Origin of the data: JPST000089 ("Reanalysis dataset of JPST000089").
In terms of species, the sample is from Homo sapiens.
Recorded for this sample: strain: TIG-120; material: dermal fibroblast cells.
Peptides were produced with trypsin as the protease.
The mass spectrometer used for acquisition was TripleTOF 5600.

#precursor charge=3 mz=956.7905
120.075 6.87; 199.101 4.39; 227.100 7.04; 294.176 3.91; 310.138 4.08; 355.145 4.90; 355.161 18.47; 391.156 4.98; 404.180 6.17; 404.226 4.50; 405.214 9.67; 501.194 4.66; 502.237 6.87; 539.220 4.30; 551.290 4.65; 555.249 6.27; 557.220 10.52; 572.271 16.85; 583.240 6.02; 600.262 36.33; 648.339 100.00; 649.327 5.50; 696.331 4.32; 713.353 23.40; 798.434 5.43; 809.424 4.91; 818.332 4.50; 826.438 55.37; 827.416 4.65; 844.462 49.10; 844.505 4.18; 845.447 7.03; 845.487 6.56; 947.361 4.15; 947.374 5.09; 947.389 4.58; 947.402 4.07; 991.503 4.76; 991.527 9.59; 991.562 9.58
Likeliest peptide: QNEINNPKFNFLNPNDPYHAYYR [about even, 60%]
Annotated peaks:
120.075 6.87 n/a; 199.101 4.39 n/a; 227.100 7.04 n/a; 294.176 3.91 n/a; 310.138 4.08 n/a; 355.145 4.90 n/a; 355.161 18.47 y(5)^2+; 391.156 4.98 n/a; 404.180 6.17 n/a; 404.226 4.50 n/a; 405.214 9.67 n/a; 501.194 4.66 n/a; 502.237 6.87 n/a; 539.220 4.30 n/a; 551.290 4.65 n/a; 555.249 6.27 y(4)-17; 557.220 10.52 n/a; 572.271 16.85 y(4); 583.240 6.02 n/a; 600.262 36.33 n/a; 648.339 100.00 n/a; 649.327 5.50 n/a; 696.331 4.32 y(11)-18^2+; 713.353 23.40 n/a; 798.434 5.43 n/a; 809.424 4.91 n/a; 818.332 4.50 n/a; 826.438 55.37 n/a; 827.416 4.65 b(14)-17^2+; 844.462 49.10 n/a; 844.505 4.18 n/a; 845.447 7.03 n/a; 845.487 6.56 n/a; 947.361 4.15 n/a; 947.374 5.09 n/a; 947.389 4.58 n/a; 947.402 4.07 n/a; 991.503 4.76 n/a; 991.527 9.59 n/a; 991.562 9.58 n/a